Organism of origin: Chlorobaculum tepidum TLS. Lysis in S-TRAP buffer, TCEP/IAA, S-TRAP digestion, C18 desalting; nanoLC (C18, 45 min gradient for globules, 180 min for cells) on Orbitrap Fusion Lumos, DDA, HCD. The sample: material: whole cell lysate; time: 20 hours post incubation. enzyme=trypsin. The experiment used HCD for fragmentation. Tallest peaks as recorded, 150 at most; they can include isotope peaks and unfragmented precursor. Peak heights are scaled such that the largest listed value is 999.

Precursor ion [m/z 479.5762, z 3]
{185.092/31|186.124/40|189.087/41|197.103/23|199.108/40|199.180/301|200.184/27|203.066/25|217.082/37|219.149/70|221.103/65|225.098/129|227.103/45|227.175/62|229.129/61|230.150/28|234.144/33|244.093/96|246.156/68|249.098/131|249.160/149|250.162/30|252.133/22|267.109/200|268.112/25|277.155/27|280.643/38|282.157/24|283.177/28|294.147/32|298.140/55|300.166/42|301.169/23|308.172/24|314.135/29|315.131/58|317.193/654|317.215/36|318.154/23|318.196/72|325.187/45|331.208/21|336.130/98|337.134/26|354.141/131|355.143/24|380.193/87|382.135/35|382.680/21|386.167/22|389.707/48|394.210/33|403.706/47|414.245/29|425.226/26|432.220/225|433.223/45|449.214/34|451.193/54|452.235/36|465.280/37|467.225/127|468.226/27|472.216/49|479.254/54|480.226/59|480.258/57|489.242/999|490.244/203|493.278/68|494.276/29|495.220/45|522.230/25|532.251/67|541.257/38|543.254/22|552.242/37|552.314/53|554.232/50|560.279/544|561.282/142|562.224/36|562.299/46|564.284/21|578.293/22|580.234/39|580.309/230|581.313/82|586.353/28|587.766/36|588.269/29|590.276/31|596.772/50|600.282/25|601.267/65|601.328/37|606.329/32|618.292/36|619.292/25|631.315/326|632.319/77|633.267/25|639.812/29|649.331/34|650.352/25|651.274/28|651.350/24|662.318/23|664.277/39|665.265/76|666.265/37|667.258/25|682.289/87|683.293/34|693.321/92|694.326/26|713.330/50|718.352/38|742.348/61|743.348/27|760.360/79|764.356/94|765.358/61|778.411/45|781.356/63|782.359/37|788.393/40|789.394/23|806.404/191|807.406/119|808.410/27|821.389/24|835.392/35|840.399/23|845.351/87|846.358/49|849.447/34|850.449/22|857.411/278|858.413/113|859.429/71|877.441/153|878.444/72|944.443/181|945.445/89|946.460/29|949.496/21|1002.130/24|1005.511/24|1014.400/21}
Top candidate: LLEHSPEAAGDAAR
Match confidence: confident
Modifications: none
Share of listed intensity explained: 71%
Cleavages seen: 12 of 13
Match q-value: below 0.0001
Residues whose order the peaks leave open: A13-R14
Annotation:
185.092: SP internal
197.103: HS-CO internal
199.108: PE-CO internal
199.180: a2
200.184: a2 isotope
225.098: HS internal
227.103: PE internal
227.175: b2
229.129: y2-NH3
244.093: AGD internal
246.156: y2
249.098: EH-H2O internal
267.109: EH internal
268.112: EH internal isotope
280.643: y6 2+
298.140: PEA internal
300.166: y3-NH3
314.135: SPE internal
315.131: AAGD internal
317.193: y3
318.196: y3 isotope
336.130: EHS-H2O internal
337.134: EHS-H2O internal isotope
354.141: EHS internal
355.143: EHS internal isotope
380.193: LEH internal
403.706: b7 2+
432.220: y4
433.223: y4 isotope
451.193: EHSP internal
465.280: a4
467.225: LEHS internal
468.226: LEHS internal isotope
472.216: y5-NH3
489.242: y5
490.244: y5 isotope
493.278: b4
532.251: y11-H2O 2+
541.257: y11 2+
543.254: y6-NH3
552.314: a5
560.279: y6
561.282: y6 isotope
562.299: b5-H2O
580.309: b5
581.313: b5 isotope
596.772: y12-H2O 2+
631.315: y7
632.319: y7 isotope
662.318: y13 2+
742.348: y8-H2O
743.348: y8-H2O isotope
760.360: y8
778.411: a7
788.393: b7-H2O
789.394: b7-H2O isotope
806.404: b7
807.406: b7 isotope
808.410: b7 2nd isotope
849.447: a8
850.449: a8 isotope
857.411: y9
858.413: y9 isotope
859.429: b8-H2O
877.441: b8
878.444: b8 isotope
944.443: y10
945.445: y10 isotope